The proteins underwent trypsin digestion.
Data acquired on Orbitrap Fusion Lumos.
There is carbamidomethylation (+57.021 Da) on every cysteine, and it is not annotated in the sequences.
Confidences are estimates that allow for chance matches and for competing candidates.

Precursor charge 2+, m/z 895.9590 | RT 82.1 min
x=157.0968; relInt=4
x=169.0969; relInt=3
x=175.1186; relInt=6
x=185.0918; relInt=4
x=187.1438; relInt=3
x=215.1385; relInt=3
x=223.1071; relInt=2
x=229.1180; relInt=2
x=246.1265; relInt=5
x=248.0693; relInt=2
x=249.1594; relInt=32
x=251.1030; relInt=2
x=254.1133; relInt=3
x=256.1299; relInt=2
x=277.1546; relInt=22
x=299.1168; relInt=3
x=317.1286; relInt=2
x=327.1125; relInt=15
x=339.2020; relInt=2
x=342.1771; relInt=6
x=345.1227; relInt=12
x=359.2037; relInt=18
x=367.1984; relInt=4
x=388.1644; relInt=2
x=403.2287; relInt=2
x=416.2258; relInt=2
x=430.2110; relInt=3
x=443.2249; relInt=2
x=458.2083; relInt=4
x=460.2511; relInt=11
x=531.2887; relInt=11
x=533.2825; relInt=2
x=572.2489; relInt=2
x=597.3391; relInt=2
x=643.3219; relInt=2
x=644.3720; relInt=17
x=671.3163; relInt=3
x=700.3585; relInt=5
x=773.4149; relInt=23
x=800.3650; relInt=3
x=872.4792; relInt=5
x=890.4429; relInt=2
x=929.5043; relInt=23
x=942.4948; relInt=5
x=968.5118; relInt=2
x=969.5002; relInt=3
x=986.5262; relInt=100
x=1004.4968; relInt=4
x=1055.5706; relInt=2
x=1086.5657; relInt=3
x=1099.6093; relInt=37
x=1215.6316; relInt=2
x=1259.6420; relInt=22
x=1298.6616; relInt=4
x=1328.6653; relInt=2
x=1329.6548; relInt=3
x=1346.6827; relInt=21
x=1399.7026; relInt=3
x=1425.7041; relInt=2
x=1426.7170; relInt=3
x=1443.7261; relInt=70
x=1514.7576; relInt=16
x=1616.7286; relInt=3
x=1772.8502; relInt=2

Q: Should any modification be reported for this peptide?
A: No, there is none to report.

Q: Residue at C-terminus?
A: Arginine [R].

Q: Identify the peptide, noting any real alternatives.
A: YLAPSCLGGVELATPSR
Assignment confidence: very strong
Could also be: none

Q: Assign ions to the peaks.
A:
mz,ion
175.1186,y1
359.2037,y3
460.2511,y4
531.2887,y5
644.3720,y6
773.4149,y7
872.4792,y8
929.5043,y9
986.5262,y10
1099.6093,y11
1259.6420,y12
1346.6827,y13
1443.7261,y14
1514.7576,y15
277.1546,b2
342.1771,y3-NH3
443.2249,y4-NH3
968.5118,y10-H2O
969.5002,y10-NH3
1328.6653,y13-H2O
1329.6548,y13-NH3
1425.7041,y14-H2O
249.1594,a2
157.0968,int(GV)
169.0969,int(AP)
185.0918,int(PS)
229.1180,int(VE)
248.0693,int(SC)
256.1299,int(APS)
327.1125,int(PSC-H2O)
345.1227,int(PSC)
388.1644,int(CLGG)
458.2083,int(PSCL)
572.2489,int(PSCLGG)
1426.7170,y14-H2O iso1

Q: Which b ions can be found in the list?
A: b2.

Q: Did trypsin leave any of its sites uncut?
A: There are none.